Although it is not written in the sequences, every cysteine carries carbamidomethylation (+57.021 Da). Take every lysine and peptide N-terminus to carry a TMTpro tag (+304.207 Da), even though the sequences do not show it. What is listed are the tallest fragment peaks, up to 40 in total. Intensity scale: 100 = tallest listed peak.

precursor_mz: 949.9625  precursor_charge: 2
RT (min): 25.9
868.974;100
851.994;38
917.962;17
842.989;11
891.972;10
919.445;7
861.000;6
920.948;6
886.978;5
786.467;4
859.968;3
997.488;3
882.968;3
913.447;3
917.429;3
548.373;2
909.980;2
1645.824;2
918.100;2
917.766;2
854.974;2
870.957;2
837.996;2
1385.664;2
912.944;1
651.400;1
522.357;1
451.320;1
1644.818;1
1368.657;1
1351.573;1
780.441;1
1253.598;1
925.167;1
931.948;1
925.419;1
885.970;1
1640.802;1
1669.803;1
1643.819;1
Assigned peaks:
451.320 → y1
522.357 → y2
651.400 → y3
780.441 → y4
1368.657 → y9-H3PO4
917.962 → p-CH4SO²⁺
Best hit: QSM[Oxidation]RS[Phospho]EEEAK - possible, 50%; alternatively QS[Phospho]M[Oxidation]RSEEEAK - possible, 40%
Species: Mus musculus

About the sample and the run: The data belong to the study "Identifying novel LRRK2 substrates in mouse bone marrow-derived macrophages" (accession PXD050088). The sample was taken from Mus musculus. Conditions of this sample: material: bone marrow-derived macrophages. The protease used was trypsin. Recorded with CID fragmentation (instrument: Orbitrap Eclipse).